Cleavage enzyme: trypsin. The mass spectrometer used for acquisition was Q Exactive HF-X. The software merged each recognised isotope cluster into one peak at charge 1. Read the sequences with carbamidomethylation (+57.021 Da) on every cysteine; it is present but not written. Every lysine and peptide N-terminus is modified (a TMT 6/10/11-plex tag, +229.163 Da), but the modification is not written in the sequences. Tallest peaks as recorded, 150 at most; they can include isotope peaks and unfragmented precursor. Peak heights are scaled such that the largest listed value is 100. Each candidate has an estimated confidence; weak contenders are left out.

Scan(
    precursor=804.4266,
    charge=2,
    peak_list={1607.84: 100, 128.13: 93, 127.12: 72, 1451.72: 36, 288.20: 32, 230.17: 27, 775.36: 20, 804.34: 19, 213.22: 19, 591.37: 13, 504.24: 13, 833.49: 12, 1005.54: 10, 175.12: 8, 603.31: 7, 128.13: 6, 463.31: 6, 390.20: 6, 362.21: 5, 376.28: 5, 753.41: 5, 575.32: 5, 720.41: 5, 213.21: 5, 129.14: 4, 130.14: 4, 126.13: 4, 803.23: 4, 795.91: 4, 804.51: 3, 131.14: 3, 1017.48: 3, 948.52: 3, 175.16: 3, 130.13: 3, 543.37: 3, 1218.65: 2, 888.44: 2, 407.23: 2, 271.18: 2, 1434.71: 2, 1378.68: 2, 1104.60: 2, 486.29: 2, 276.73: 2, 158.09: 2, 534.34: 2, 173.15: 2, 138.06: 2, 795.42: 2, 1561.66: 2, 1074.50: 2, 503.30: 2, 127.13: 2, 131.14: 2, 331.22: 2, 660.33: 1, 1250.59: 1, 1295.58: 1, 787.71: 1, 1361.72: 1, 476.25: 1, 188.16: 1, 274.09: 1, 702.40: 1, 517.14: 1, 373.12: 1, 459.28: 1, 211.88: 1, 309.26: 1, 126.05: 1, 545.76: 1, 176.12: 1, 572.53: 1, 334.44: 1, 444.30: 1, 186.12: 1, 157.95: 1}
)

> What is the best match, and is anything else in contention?
  CNVGDIEGASK (99%)

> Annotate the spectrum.
376.28: y1
463.31: y2
534.34: y3
591.37: y4
720.41: y5
833.49: y6
948.52: y7
1005.54: y8
1104.60: y9
1218.65: y10
390.20: b1
504.24: b2
603.31: b3
660.33: b4
775.36: b5
888.44: b6
1017.48: b7
1074.50: b8
702.40: y5-H2O
362.21: a1
476.25: a2
575.32: a3
795.42: parent-H2O++
795.91: parent-NH3++
1607.84: parent
230.17: tag ion
126.13: tag reporter
127.12: tag reporter
127.13: tag reporter
128.13: tag reporter
128.13: tag reporter
129.14: tag reporter
130.13: tag reporter
130.14: tag reporter
131.14: tag reporter
131.14: tag reporter

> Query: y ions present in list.
y1, y2, y3, y4, y5, y6, y7, y8, y9 and y10.

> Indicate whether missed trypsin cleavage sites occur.
None.

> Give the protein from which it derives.
Leucine-rich PPR motif-containing protein, mitochondrial (LRPPRC, P42704), residues 208 to 218.